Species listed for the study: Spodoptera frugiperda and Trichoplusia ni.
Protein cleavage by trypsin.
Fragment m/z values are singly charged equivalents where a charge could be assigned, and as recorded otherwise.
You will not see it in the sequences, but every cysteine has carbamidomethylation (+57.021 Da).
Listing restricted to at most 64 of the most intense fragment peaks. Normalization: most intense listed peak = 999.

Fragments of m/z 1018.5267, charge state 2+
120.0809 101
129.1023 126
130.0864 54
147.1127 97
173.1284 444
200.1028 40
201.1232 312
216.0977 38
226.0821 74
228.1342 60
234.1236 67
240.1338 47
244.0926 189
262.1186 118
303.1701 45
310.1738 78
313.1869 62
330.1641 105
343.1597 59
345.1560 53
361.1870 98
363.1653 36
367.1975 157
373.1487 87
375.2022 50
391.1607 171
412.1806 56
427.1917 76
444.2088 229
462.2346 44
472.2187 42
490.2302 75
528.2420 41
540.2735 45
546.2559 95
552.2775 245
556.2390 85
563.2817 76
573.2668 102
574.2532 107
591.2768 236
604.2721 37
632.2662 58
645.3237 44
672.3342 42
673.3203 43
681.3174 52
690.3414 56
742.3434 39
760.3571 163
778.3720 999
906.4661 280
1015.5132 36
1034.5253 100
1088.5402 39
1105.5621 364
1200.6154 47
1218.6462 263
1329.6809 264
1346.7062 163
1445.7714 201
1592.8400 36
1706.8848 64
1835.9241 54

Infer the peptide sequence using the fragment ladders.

The neutral mass calculated from the precursor m/z 1018.5267 and charge 2+ is 2035.039 Da.

y ladder from the C-terminus, baseline water + proton = 19.018:
y1 147.1127: +128.0949 = K
y2 310.1738: +163.0611 = Y
y3 367.1975: +57.0237 = G
y5 552.2775: +185.0800 = a gap that could be A + N, or G + Q
y6 681.3174: +129.0399 = E
y7 778.3720: +97.0546 = P
y8 906.4661: +128.0941 = K
y9 1034.5253: +128.0592 = Q
y10 1105.5621: +71.0368 = A
y11 1218.6462: +113.0841 = L/I
y12 1346.7062: +128.0600 = Q
y13 1445.7714: +99.0652 = V
y14 1592.8400: +147.0686 = F
y15 1706.8848: +114.0448 = N
y16 1835.9241: +129.0393 = E
Gap between the last y ion and the whole peptide (MH+): 200.12 = a gap that could be L/I + S, or T + V

The b ions, taken from the N-terminus, build up from a proton (1.007):
b2 201.1232: +200.1159 = a gap that could be L/I + S, or T + V
b3 330.1641: +129.0409 = E
b4 444.2088: +114.0447 = N
b5 591.2768: +147.0680 = F
b6 690.3414: +99.0646 = V

Reading, N- to C-terminus: <200.1159>ENFVQLAQKPE<185.0800>GYK (unresolved stretches are given as masses). Any L could be I.

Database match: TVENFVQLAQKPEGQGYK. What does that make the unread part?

TV accounts for the 200.1159 gap (calc. 200.116).
GQ accounts for the 185.0800 gap (calc. 185.080).
Whole peptide: calculated 2035.037 Da, measured 2035.039.

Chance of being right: 99%
Peaks accounted for:
147.11  y1
310.17  y2
367.20  y3
552.28  y5
681.32  y6
778.37  y7
906.47  y8
1034.53  y9
1105.56  y10
1218.65  y11
1346.71  y12
1445.77  y13
1592.84  y14
1706.88  y15
1835.92  y16
201.12  b2
330.16  b3
444.21  b4
591.28  b5
690.34  b6
129.10  y1-18
130.09  y1-17
760.36  y7-18
1088.54  y10-17
1329.68  y12-17
573.27  b5-18
574.25  b5-17
672.33  b6-18
673.32  b6-17
173.13  a2
563.28  a5
200.10  internal-AQ
216.10  internal-EN-28
226.08  internal-EN-18
228.13  internal-VQ
234.12  internal-NF-28
244.09  internal-EN
262.12  internal-NF
313.19  internal-QLA
343.16  internal-VEN
361.19  internal-NFV
373.15  internal-ENF-18
375.20  internal-FVQ
391.16  internal-ENF
412.18  internal-PEGQ
490.23  internal-VENF
632.27  internal-PEGQGY
120.08  immonium F